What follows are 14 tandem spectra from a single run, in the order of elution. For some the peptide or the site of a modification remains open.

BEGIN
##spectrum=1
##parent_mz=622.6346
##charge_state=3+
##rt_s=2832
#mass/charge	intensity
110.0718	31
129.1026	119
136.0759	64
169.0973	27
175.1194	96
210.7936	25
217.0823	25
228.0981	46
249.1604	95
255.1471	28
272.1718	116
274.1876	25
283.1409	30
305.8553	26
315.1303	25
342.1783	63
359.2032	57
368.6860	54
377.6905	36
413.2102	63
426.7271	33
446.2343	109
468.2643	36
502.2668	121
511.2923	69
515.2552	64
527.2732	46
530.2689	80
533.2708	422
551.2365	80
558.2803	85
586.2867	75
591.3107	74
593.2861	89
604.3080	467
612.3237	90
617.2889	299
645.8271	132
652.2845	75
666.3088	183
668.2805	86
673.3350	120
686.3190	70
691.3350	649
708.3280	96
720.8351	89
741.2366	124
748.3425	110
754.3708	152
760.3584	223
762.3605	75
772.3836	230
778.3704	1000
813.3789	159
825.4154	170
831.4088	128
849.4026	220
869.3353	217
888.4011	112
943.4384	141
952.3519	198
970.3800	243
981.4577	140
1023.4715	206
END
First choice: APLSAASSSASSASSASSPSR (98%)
Modified residues: none
Elemental formula: C73H124N24O33
Mass error: +3.1 ppm
Stretches of unproven order: A1-P2, L3-A6, P19-S20
Peak assignments:
b_2: 169.0973
y_1: 175.1194
y_3-17: 342.1783
y_3: 359.2032
y_4: 446.2343
b_6: 511.2923
y_5-18: 515.2552
y_5: 533.2708
y_6-18: 586.2867
y_6: 604.3080
y_7-18: 673.3350
y_7: 691.3350
b_9-18: 754.3708
y_8-18: 760.3584
b_9: 772.3836
y_8: 778.3704
b_10-18: 825.4154
y_9-18: 831.4088
y_9: 849.4026
y_11: 1023.4715

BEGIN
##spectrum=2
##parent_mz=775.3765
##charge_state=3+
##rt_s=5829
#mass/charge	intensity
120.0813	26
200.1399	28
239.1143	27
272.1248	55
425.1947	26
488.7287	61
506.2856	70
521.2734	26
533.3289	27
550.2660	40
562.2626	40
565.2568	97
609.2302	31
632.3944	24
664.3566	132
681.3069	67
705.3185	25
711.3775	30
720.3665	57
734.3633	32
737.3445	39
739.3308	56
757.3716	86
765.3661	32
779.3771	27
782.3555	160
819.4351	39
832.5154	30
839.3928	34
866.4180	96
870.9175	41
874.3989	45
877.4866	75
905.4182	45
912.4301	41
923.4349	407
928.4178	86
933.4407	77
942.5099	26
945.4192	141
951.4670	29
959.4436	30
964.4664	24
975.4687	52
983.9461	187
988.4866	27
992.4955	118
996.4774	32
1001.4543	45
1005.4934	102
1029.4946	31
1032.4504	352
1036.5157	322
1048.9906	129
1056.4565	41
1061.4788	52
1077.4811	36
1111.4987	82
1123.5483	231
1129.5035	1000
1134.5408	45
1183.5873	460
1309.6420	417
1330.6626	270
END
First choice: QVIQDGDTHFFLGSDSAPHPR (99%)
Modified residues: none
Elemental formula: C102H150N30O33
Mass error: +4.1 ppm
From protein: dihydroorotase (BN1205_014170, A0A0F7USJ9)
Stretches of unproven order: Q1-V2, I3-Q4, G6-T8, P18-R21
Peak assignments:
imm. F: 120.0813
a_2: 200.1399
y_8-17^2: 425.1947
b_9-18^2: 488.7287
y_4: 506.2856
b_10-18^2: 562.2626
y_6: 664.3566
y_13^2: 734.3633
b_7-17: 739.3308
y_7: 779.3771
b_8-18: 839.3928
y_8: 866.4180
y_16^2: 870.9175
b_16^2: 874.3989
y_9-18: 905.4182
y_9: 923.4349
y_17^2: 928.4178
y_18-17^2: 983.9461
y_10: 1036.5157
y_19^2: 1048.9906
y_11: 1183.5873
y_12: 1330.6626
Probably mixed in: GDVFPSYTC(cam)TC(cam)LK (2+, m/z 774.35): b_3 272.1248, y_4 521.2734, y_5 681.3069, y_6 782.3555, y_7 945.4192, y_8 1032.4504, y_9 1129.5035

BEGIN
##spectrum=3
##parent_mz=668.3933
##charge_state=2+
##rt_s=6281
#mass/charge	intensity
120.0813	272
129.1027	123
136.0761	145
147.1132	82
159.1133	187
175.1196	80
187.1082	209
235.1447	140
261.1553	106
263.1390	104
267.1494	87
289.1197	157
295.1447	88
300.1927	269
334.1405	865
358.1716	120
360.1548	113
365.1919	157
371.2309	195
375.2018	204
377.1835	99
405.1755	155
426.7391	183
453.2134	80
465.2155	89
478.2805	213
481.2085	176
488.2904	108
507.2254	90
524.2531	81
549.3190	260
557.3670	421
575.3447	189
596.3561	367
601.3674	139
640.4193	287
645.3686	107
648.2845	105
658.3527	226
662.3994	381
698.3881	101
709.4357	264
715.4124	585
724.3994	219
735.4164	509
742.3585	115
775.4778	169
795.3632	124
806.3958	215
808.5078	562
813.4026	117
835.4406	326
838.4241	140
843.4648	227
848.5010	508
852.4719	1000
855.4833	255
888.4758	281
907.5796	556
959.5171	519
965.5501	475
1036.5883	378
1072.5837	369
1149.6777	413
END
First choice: SVLALHNLINNK (99%)
Modified residues: none
Elemental formula: C59H102N18O17
Mass error: +3.8 ppm
From protein: 26S proteasome regulatory subunit, putative (BN1205_016350, B9PHD3)
Stretches of unproven order: S1-V2
Peak assignments:
y_1-18: 129.1027
y_1: 147.1132
a_2: 159.1133
b_2: 187.1082
y_2: 261.1553
b_3: 300.1927
y_3-17: 358.1716
LHN internal: 365.1919
b_4: 371.2309
y_3: 375.2018
y_7^2: 426.7391
LHNL internal: 478.2805
y_10^2: 575.3447
y_5: 601.3674
y_6-17: 698.3881
y_6: 715.4124
b_7: 735.4164
y_7-17: 835.4406
b_8: 848.5010
y_7: 852.4719
y_8: 965.5501
y_9: 1036.5883
y_10: 1149.6777

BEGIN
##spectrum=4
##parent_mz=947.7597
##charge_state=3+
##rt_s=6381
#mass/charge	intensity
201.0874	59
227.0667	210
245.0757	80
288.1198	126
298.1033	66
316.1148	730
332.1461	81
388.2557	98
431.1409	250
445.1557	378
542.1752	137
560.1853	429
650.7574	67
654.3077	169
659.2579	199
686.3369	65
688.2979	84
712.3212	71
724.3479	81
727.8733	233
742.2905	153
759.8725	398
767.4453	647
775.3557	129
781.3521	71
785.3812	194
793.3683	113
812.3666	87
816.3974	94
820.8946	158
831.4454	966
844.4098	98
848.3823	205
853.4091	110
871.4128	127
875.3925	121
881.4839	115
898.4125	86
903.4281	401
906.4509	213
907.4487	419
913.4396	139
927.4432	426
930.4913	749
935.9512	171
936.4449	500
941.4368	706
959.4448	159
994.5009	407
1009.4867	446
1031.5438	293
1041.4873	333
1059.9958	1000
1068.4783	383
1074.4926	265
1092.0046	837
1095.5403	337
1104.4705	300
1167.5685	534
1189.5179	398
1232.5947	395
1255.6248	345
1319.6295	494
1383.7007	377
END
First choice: (ac)-SDAEDVTFETADAGASHTYPM(ox)QAGAIK (99%)
Modified residues: acetylation on the N-terminus and oxidation on M21
Elemental formula: C120H181N31O47S
Mass error: +4.4 ppm
From protein: Eukaryotic translation initiation factor 5A (BN1205_000540, A0A0F7V824)
Stretches of unproven order: S1-D2, F8-E9, T10-D12, G14-A15, P20-A23, G24-K27
Peak assignments:
AE internal: 201.0874
b_2-18: 227.0667
b_2: 245.0757
a_3: 288.1198
b_3-18: 298.1033
b_3: 316.1148
y_4: 388.2557
DAED internal: 431.1409
b_4: 445.1557
b_5-18: 542.1752
b_5: 560.1853
b_6: 659.2579
y_14^2: 724.3479
y_15-64^2: 727.8733
b_7-18: 742.2905
y_15^2: 759.8725
y_8-64: 767.4453
y_8: 831.4454
y_18^2: 903.4281
y_19-17^2: 959.4448
y_9: 994.5009
y_20-64^2: 1009.4867
y_20^2: 1041.4873
y_21^2: 1092.0046
y_10: 1095.5403
y_11: 1232.5947
y_12: 1319.6295
y_14-64: 1383.7007

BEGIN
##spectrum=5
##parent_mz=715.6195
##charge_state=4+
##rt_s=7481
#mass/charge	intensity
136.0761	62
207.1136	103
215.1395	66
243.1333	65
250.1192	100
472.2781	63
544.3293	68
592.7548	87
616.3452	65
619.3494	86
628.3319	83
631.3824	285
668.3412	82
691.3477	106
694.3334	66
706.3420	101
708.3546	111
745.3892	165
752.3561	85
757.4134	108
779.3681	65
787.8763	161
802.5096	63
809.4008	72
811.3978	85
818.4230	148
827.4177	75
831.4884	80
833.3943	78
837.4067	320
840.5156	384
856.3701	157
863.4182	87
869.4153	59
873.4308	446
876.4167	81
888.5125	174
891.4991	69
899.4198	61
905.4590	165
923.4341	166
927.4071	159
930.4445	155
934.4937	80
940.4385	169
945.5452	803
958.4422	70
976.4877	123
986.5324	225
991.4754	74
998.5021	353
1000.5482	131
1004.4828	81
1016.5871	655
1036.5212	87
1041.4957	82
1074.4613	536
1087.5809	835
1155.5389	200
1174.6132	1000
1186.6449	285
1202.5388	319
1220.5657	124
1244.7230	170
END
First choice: SFDVNKPGEEATNLQGGVAGGSISQGVLK (90%)
Modified residues: none
Elemental formula: C122H199N35O44
Mass error: +2.8 ppm
From protein: protein-synthesizing GTPase (BN1205_061320, B9PW44)
Stretches of unproven order: S1-K6, G8-V18, S22-I23, S24-K29
Peak assignments:
a_2: 207.1136
y_6: 631.3824
b_6: 691.3477
b_8-18: 827.4177
y_8: 831.4884
y_9: 888.5125
y_20-18^2: 934.4937
y_10: 945.5452
y_11: 1016.5871
y_22^2: 1036.5212

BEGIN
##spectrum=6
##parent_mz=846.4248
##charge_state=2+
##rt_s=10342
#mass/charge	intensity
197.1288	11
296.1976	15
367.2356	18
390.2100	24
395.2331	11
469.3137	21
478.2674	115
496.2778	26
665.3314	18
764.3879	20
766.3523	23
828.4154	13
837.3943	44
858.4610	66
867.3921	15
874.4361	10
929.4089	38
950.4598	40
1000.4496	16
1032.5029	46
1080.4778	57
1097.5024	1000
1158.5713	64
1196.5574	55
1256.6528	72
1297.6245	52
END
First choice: (pyro)-QAVITVPAYFNDSQR (99%)
Modified residues: cyclisation to pyroglutamate on the N-terminus
Elemental formula: C76H114N20O24
Mass error: +2.1 ppm
From protein: Heat shock protein (BN1205_000570, B6KHU4)
Stretches of unproven order: Q1-I4, F10-D12, S13-R15
Peak assignments:
VP internal: 197.1288
a_4: 367.2356
y_3: 390.2100
b_4: 395.2331
b_5-18: 478.2674
b_5: 496.2778
y_6: 766.3523
y_7: 929.4089
y_8: 1000.4496
y_9-17: 1080.4778
y_9: 1097.5024
y_10: 1196.5574
y_11: 1297.6245

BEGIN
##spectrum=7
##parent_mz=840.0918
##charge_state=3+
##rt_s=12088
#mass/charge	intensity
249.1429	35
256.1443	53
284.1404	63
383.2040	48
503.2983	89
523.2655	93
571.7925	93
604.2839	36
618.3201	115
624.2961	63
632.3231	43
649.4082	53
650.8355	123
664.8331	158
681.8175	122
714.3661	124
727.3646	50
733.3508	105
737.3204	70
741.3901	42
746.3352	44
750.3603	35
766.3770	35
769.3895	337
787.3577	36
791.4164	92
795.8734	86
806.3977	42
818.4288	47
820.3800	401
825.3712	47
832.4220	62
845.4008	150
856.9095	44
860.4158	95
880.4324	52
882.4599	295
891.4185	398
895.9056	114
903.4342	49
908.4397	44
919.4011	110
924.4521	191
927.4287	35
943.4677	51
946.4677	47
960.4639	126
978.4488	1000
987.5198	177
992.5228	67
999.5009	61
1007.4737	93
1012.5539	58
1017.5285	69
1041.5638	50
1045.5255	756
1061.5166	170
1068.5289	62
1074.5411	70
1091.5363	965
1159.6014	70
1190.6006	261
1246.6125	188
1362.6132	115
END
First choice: TVFFHHIYPWVLSASDDQTVR (99%)
Modified residues: none
Elemental formula: C118H168N30O32
Mass error: +3.8 ppm
From protein: Coatomer alpha subunit, putative (BN1205_090650, B9QK32)
Stretches of unproven order: T1-H5, H6-I7, Q18-R21
Peak assignments:
PW-28 internal: 256.1443
PW internal: 284.1404
y_4: 503.2983
b_8^2: 523.2655
b_9^2: 571.7925
y_5: 618.3201
b_5: 632.3231
b_10^2: 664.8331
b_11^2: 714.3661
y_6: 733.3508
y_7: 820.3800
b_7: 882.4599
y_8: 891.4185
y_9: 978.4488
a_8: 1017.5285
b_8: 1045.5255
y_10: 1091.5363
y_11: 1190.6006

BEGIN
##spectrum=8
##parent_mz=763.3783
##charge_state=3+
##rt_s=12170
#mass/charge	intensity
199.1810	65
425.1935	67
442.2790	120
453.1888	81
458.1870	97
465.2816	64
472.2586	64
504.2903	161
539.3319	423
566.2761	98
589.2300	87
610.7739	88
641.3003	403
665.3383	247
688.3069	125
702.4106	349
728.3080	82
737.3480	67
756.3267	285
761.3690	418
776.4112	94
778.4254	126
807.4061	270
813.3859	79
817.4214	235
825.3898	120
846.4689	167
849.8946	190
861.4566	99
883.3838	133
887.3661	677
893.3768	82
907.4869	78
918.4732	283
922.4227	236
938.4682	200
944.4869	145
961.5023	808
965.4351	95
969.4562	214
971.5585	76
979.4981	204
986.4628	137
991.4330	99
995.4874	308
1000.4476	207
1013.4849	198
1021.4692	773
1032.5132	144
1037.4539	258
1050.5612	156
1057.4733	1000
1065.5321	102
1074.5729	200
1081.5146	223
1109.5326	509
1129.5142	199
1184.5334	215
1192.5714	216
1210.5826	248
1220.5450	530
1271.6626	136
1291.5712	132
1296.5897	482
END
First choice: QFGHLVLTTAYGIMDHEEAR (90%)
Modified residues: none
Elemental formula: C101H154N28O31S
Mass error: +3.3 ppm
Stretches of unproven order: Q1-T9, H16-R20
Peak assignments:
b_4-17: 453.1888
b_5-17: 566.2761
y_10^2: 610.7739
y_5: 641.3003
b_6-17: 665.3383
y_12-17^2: 688.3069
y_6: 756.3267
b_7-17: 778.4254
y_7: 887.3661
y_8: 1000.4476
y_9: 1057.4733
y_10: 1220.5450
y_11: 1291.5712

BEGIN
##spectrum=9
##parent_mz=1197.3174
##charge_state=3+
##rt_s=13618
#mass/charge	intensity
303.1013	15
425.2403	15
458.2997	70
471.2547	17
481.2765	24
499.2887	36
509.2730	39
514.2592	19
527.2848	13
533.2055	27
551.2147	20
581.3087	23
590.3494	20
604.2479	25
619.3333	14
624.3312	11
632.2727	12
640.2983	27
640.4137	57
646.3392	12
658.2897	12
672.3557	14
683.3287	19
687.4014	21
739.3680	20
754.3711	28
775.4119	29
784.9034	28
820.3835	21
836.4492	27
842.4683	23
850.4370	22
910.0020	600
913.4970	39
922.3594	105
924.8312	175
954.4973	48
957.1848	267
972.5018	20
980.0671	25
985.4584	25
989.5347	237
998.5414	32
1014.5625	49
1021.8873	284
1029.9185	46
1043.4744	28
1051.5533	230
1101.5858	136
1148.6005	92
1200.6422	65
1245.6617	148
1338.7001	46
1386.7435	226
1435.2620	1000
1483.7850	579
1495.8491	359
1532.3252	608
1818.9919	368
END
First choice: GEGIGLPPPPPAAFPSASKPPEPVVVSTASDAAPLIR (90%)
Modified residues: none
Elemental formula: C164H261N41O49
Mass error: +3.1 ppm
From protein: Prostaglandin E synthase 2 (BN1205_041360, B9QR24)
Stretches of unproven order: G1-L6, P10-K19, P20-E22, P23-V25, S30-D31, A32-R37
Peak assignments:
EPVV internal: 425.2403
PSASK internal: 471.2547
a_6: 499.2887
b_6-18: 509.2730
b_6: 527.2848
PPPAAF internal: 581.3087
b_7: 624.3312
y_6: 640.4137
y_8: 842.4683
y_18^2: 910.0020
y_9: 913.4970
y_10: 1014.5625
y_11: 1101.5858
y_12: 1200.6422
y_25-17^2: 1245.6617
y_28^2: 1386.7435
y_29^2: 1435.2620
y_30^2: 1483.7850
y_15: 1495.8491
y_31^2: 1532.3252
y_18: 1818.9919

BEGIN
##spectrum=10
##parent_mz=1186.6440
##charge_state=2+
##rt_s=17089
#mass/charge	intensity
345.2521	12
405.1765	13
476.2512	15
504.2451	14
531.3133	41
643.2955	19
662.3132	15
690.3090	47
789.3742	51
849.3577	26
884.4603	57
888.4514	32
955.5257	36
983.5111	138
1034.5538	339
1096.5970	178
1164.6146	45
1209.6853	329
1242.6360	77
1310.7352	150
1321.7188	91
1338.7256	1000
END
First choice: ELRDELQVLLEPGSYVGEVVK (90%)
Modified residues: none
Elemental formula: C106H174N26O35
Mass error: +4.2 ppm
From protein: 26S protease regulatory subunit 8, putative (BN1205_073480, B9PKJ6)
Stretches of unproven order: E1-E5, L6-Q7, P12-V16, G17-E18, V19-K21
Peak assignments:
y_3: 345.2521
PGSY internal: 405.1765
PGSYV internal: 504.2451
y_5: 531.3133
b_5: 643.2955
b_7: 884.4603
a_8: 955.5257
b_8: 983.5111
y_10: 1034.5538
b_9: 1096.5970
b_10: 1209.6853
a_11: 1310.7352
b_11-17: 1321.7188
b_11: 1338.7256

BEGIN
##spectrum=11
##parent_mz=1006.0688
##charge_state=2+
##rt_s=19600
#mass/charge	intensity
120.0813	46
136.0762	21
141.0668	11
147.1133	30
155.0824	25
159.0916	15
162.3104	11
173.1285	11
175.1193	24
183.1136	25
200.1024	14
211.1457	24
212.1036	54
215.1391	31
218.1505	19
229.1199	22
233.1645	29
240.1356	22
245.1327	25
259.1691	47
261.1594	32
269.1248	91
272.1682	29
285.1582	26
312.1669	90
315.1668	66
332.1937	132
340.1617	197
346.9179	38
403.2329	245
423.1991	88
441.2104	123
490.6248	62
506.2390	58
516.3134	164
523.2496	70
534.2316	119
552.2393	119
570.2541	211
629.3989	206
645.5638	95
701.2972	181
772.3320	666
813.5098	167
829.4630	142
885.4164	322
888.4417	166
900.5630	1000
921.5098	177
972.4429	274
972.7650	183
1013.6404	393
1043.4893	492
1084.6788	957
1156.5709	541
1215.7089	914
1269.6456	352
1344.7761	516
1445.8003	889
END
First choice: LLPGGGATEMAISALLLANAK (99%)
Modified residues: none
Elemental formula: C89H155N23O27S
Mass error: +2.3 ppm
From protein: T-complex protein 1 subunit gamma (BN1205_043850, B9Q045)
Stretches of unproven order: L1-A7
Peak assignments:
y_1: 147.1133
PG internal: 155.0824
LP internal: 211.1457
PGG internal: 212.1036
y_2: 218.1505
PGGG internal: 269.1248
y_3-17: 315.1668
y_3: 332.1937
PGGGA internal: 340.1617
y_4: 403.2329
PGGGAT internal: 441.2104
y_5: 516.3134
y_6: 629.3989
y_8: 813.5098
y_9: 900.5630
y_10: 1013.6404
y_11: 1084.6788
y_12: 1215.7089
b_14: 1269.6456
y_13: 1344.7761
y_14: 1445.8003

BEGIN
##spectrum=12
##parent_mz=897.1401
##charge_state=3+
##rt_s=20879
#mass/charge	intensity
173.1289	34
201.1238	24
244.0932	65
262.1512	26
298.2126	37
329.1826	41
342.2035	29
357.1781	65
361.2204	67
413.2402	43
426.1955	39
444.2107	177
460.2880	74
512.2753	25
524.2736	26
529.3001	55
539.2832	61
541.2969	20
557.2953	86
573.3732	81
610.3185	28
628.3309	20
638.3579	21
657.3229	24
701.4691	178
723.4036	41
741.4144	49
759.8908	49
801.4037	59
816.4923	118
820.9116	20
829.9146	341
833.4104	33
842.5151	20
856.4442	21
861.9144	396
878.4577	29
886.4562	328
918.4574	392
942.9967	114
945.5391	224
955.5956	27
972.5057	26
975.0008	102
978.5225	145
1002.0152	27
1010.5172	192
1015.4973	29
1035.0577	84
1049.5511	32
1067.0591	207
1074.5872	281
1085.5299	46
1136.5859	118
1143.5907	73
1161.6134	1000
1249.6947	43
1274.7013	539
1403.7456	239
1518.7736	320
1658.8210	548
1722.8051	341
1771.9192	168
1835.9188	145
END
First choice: SLQDIIAILGM(ox)DELSEEDKLVVSR (99%)
Modified residues: oxidation on M11
Elemental formula: C115H197N29O42S
Mass error: +3.5 ppm
From protein: ATP synthase subunit beta (BN1205_072870, A0A0F7UVN4)
Stretches of unproven order: S1-L2, S23-R24
Peak assignments:
a_2: 173.1289
b_2: 201.1238
QD internal: 244.0932
y_2: 262.1512
IIA internal: 298.2126
b_3: 329.1826
DII internal: 342.2035
LQD internal: 357.1781
y_3: 361.2204
DIIA internal: 413.2402
b_4-18: 426.1955
b_4: 444.2107
y_4: 460.2880
a_5: 529.3001
b_5-18: 539.2832
b_5: 557.2953
y_5: 573.3732
y_6: 701.4691
b_7-18: 723.4036
b_7: 741.4144
y_13^2: 759.8908
y_14-64^2: 801.4037
y_7: 816.4923
y_15-64^2: 829.9146
y_14^2: 833.4104
y_15^2: 861.9144
y_16-64^2: 886.4562
y_16^2: 918.4574
y_17-64^2: 942.9967
y_8: 945.5391
y_17^2: 975.0008
y_18-64^2: 978.5225
y_18-17^2: 1002.0152
y_18^2: 1010.5172
y_19-64^2: 1035.0577
y_19^2: 1067.0591
y_9: 1074.5872
y_10-18: 1143.5907
y_10: 1161.6134
y_11: 1274.7013
y_12: 1403.7456
y_13: 1518.7736
y_15-64: 1658.8210
y_15: 1722.8051
y_16-64: 1771.9192
y_16: 1835.9188

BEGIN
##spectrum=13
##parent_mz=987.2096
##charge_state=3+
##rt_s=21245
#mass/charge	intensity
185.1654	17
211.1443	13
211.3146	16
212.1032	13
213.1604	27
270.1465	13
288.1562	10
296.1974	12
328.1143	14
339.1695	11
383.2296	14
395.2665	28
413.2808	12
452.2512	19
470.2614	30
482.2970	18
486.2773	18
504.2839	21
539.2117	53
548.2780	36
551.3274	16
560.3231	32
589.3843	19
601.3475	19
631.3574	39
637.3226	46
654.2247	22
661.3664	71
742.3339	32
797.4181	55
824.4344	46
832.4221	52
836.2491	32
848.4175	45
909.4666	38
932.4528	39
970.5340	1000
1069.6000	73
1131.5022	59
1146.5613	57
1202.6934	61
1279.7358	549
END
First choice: VLLSISSLLTDPNPDDPLVPEIAHLYK (90%)
Modified residues: none
Elemental formula: C136H219N31O42
Mass error: +3.9 ppm
Stretches of unproven order: V1-L2, L3-S4, I5-D11, P12-D16, P17-L18, P20-I22, H24-K27
Peak assignments:
a_2: 185.1654
PL internal: 211.1443
PN internal: 212.1032
b_2: 213.1604
SIS-18 internal: 270.1465
SIS internal: 288.1562
PDD internal: 328.1143
b_4-18: 395.2665
b_4: 413.2808
PNPDD internal: 539.2117
y_4: 560.3231
y_5: 631.3574
PDDPLV internal: 637.3226
PEIAHL internal: 661.3664
y_16^2: 909.4666
y_8: 970.5340
y_9: 1069.6000
y_11: 1279.7358

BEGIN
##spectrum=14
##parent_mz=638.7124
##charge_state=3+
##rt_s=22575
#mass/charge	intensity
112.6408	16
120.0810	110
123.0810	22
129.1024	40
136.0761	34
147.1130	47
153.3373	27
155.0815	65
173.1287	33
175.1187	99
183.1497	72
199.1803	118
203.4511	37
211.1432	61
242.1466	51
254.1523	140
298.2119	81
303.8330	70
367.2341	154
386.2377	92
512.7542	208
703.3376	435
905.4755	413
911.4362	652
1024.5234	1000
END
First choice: LLPGVLLALLAHAAEEQR (60%)
Peak assignments:
PG internal: 155.0815
y_1: 175.1187
LP-28 internal: 183.1497
a_2: 199.1803
LP internal: 211.1432
PGV internal: 254.1523
LLA internal: 298.2119
LPGV internal: 367.2341
y_9^2: 512.7542
y_6: 703.3376
y_8: 911.4362
y_9: 1024.5234

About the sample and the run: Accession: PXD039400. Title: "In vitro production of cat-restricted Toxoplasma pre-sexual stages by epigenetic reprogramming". The study's record names Homo sapiens and Toxoplasma gondii RH. Sample details: strain: RH AP2XII-1 mAID / AP2XI-2 mAID; material: infected human foreskin fibroblast cells; genotype: AP2XII-1 and AP2XI-2 conditional double knockdown (auxin-inducible degron); treatment: indole-3-acetic acid (AP2 depletion); time: 48 h; medium: DMEM with 10% fetal bovine serum. Digestion protease: trypsin. Instrument | Q Exactive HF.